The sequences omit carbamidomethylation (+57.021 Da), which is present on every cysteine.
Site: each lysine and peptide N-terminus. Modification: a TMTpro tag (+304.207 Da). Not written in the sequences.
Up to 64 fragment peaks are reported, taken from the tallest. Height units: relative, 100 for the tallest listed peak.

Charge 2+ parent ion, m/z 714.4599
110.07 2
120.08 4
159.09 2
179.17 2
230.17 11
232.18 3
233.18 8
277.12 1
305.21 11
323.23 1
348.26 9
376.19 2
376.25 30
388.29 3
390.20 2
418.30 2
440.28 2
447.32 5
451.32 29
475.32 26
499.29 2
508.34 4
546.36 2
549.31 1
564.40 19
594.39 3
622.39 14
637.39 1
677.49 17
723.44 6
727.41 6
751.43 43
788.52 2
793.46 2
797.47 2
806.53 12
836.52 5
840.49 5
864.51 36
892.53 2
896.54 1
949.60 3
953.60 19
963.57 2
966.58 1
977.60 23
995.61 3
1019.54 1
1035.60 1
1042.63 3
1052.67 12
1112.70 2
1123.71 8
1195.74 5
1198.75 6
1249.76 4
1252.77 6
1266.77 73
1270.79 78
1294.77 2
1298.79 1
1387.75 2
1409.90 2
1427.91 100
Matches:
* AVFELLK	99%
Formula: C56[13C]14H116N10[15N]4O16
Monoisotopic mass: 1426.9045 Da
Share of listed intensity explained: 62%
Protein: Podocalyxin (Podxl, Q9WTQ2)
Location: 350-356
Fragment assignments: 120.08 is immonium F; 277.12 is int(FE); 305.21 is intact tag; 348.26 is a1; 376.19 is int(VFE); 376.25 is b1; 390.20 is int(FEL); 447.32 is a2; 451.32 is y1; 475.32 is b2; 564.40 is y2; 594.39 is a3; 622.39 is b3; 677.49 is y3; 723.44 is a4; 751.43 is b4; 788.52 is y4-H2O; 806.53 is y4; 836.52 is a5; 864.51 is b5; 949.60 is a6; 953.60 is y5; 977.60 is b6; 1052.67 is y6; 1427.91 is precursor

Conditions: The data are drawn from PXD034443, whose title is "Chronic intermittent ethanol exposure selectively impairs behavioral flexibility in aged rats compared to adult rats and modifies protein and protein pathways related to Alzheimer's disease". Taxon: Rattus norvegicus. Enzyme used for proteolysis: trypsin. MS instrument: Q Exactive HF.